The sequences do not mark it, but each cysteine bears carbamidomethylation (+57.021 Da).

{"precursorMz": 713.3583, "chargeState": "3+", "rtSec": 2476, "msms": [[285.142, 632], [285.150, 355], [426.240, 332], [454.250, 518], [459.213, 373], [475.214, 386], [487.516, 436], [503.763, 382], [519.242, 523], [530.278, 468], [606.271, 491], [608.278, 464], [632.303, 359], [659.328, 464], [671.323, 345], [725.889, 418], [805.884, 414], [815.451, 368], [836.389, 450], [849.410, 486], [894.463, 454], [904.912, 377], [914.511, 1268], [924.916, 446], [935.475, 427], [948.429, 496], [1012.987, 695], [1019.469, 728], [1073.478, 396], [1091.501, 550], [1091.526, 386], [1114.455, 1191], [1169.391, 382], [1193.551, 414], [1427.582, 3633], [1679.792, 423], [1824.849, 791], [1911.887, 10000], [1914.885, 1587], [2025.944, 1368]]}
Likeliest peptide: IISESGLNVIAANDLSDGAEK, carrying a sodium ion in place of a proton (+21.982 Da) at an undetermined site (40%)
Precursor neutral mass: 2137.053 Da
Fragment annotation:
| m/z | ion |
|---|---|
| 519.242 | y5 |
| 606.271 | y6 +S |
| 948.429 | y9 +NDL |
| 1019.469 | y10 +A |
| 1824.849 | y18 |
| 1911.887 | y19 +S |
| 1012.987 | y20(2+) +I |
| 935.475 | b9 |
| 1073.478 | y11-17 |

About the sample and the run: The biological source of the sample is Caulobacter vibrioides NA1000. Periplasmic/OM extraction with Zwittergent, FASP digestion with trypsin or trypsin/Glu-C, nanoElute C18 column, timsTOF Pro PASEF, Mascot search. Recorded for this sample: strain: NA1000; medium: PYE. Digestion of the proteins employed trypsin. The instrument used was timsTOF Pro.